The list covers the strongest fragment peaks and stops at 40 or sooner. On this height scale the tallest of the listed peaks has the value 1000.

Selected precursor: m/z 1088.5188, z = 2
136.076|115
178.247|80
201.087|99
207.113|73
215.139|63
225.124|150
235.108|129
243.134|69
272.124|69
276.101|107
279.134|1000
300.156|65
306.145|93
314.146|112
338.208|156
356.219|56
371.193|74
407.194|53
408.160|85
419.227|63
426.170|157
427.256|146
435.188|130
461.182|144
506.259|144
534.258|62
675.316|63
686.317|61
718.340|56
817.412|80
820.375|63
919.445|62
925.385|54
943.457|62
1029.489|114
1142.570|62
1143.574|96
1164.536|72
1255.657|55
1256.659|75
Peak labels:
279.134 y2
426.170 y3
461.182 internal GQQM(ox)
506.259 a5
435.188 b4
235.108 b2
136.076 imm Y
314.146 internal GQQ
276.101 internal QM(ox)
201.087 internal AE
306.145 b3
408.160 y3-H2O
817.412 b8-H2O
371.193 internal AAEV
207.113 a2
1164.536 y10-CH4SO
272.124 internal AAE
300.156 internal AEV
215.139 internal TL
534.258 b5
925.385 y7
407.194 a4
Ranked matches:
1. YAAEVSTLLTTTWGQQM(ox)PY (prob. 0.90)
PTMs: oxidation on M17 | Precursor mass error: +1.7 ppm | Explained intensity: 67% | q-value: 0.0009 | Specificity: one end was not made by the enzyme | Stretches of unproven order: Y1-A2, S6-T12, W13-Q16, P18-Y19

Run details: Sample organism: Prevotella intermedia ATCC 25611 = DSM 20706. The sample: strain: ATCC 25611. Digest: trypsin. Data were collected on Orbitrap Fusion Lumos.